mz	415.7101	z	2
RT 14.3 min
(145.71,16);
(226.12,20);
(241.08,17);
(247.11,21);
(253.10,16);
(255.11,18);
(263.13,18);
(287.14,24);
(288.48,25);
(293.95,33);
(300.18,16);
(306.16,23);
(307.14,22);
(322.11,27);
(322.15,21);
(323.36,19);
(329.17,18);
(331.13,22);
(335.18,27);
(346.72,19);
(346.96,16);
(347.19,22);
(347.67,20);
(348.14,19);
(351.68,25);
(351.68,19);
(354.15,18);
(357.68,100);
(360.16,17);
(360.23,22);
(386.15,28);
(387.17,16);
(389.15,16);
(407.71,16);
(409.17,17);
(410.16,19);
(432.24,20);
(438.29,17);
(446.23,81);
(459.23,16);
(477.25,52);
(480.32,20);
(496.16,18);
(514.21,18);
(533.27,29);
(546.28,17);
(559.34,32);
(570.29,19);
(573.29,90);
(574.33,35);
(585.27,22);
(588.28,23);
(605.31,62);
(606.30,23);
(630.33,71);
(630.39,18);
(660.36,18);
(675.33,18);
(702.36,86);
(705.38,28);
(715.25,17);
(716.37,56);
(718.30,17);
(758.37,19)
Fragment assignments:
226.12	b2
351.68	y6²⁺
477.25	y4
514.21	b4
588.28	y5-NH3
605.31	y5
702.36	y6
Putative peptide: (+57.02)-APQC(+57.02)LGK, probability 0.75

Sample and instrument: The material is from Homo sapiens. Recorded for this sample: strain: FreeStyle 293-F; material: cells; treatment: biotinylated GCGR agonist; dose: 1 µM; time: 10 min. The proteins underwent trypsin digestion.